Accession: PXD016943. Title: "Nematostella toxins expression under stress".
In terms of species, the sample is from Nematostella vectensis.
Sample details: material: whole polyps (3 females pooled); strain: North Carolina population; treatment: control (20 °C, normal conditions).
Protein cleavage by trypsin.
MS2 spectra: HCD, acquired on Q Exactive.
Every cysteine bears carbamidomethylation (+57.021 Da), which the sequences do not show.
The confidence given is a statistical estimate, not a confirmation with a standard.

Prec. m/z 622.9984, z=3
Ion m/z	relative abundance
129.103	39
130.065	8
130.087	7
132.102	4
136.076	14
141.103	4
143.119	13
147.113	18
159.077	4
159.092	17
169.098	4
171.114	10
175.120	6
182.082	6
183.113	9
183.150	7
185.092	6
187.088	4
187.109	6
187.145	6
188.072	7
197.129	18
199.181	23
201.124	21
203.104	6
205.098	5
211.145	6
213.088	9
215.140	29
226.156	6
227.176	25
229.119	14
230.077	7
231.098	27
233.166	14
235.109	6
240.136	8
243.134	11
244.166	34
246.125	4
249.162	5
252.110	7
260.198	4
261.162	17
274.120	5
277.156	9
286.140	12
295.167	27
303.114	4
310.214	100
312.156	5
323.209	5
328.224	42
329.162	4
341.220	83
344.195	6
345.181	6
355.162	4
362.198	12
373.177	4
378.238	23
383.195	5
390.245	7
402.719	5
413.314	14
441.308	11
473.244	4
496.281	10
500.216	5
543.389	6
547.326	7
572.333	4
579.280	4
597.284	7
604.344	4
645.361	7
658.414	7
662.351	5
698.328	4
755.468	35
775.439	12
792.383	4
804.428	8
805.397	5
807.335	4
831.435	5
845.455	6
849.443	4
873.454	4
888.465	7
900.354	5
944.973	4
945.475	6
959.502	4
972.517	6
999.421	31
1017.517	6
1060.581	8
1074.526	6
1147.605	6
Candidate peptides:
1) VCSHLTDADLPDVALLK: 90%
PTMs: only the fixed ones | Chemical formula: C81H135N21O27S | Calculated mass: 1865.9557 Da | Error: +9.5 ppm | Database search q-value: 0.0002 | From protein: Lysosomal Pro-X carboxypeptidase (NEMVEDRAFT_v1g120931, A7SJW1) | Location: 254-270 | Organism: Nematostella vectensis | Precursor neutral mass: 1865.973 Da | Residues whose order the peaks leave open: V1-L5, D7-D9, V13-A14
Interpreted peaks:
y1-18: 129.103
y7: 755.468
b9: 999.421
y7(2+): 378.238
y1: 147.113
y6: 658.414
y1-17: 130.087
b5: 597.284
y5: 543.389
y3(2+): 187.145
b9(2+): 500.216
y2: 260.198
b6: 698.328